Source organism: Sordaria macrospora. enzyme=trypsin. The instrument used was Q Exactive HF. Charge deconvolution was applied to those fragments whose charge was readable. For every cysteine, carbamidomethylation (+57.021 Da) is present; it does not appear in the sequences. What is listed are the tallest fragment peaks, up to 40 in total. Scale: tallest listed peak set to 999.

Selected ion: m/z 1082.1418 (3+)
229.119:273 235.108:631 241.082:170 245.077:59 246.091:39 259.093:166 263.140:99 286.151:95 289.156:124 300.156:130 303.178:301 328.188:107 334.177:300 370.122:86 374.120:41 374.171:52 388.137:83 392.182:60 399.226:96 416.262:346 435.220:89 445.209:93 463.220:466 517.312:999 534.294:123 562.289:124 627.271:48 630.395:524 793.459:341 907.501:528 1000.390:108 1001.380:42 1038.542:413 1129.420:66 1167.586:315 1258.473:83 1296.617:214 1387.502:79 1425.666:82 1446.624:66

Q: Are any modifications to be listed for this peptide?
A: No, none.

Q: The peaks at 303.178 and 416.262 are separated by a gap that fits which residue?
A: They sit 113.084 apart, and that matches leucine or isoleucine (L/I) (residue mass 113.084).

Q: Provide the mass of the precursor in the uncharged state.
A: 3243.404 Da [(m/z − 1.00728) × 3].

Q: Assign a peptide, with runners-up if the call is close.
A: YAVEVPEREDEEDEEEEEMNYITLQR
ID confidence: 0.99

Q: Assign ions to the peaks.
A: 303.178 -> y2 | 416.262 -> y3 | 517.312 -> y4 | 630.395 -> y5 | 793.459 -> y6 | 907.501 -> y7 | 1038.542 -> y8 | 1167.586 -> y9 | 1296.617 -> y10 | 1425.666 -> y11 | 235.108 -> b2 | 334.177 -> b3 | 463.220 -> b4 | 562.289 -> b5 | 286.151 -> y2-17 | 445.209 -> b4-18 | 534.294 -> a5 | 229.119 -> internal VE | 241.082 -> internal EE-18 | 245.077 -> internal ED | 246.091 -> internal MN | 259.093 -> internal EE | 300.156 -> internal AVE | 328.188 -> internal VEV | 370.122 -> internal EEE-18 | 374.120 -> internal EDE | 388.137 -> internal EEE | 399.226 -> internal AVEV | 627.271 -> internal PERED

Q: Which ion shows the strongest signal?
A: What appears at m/z 517.312 is y4, namely the last 4 residues (TLQR), charge 1+.

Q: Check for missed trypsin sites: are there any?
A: 1, on the C-terminal side of R8.

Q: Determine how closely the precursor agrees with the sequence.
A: The theoretical m/z is 1082.1419, which gives an error of -0.1 ppm.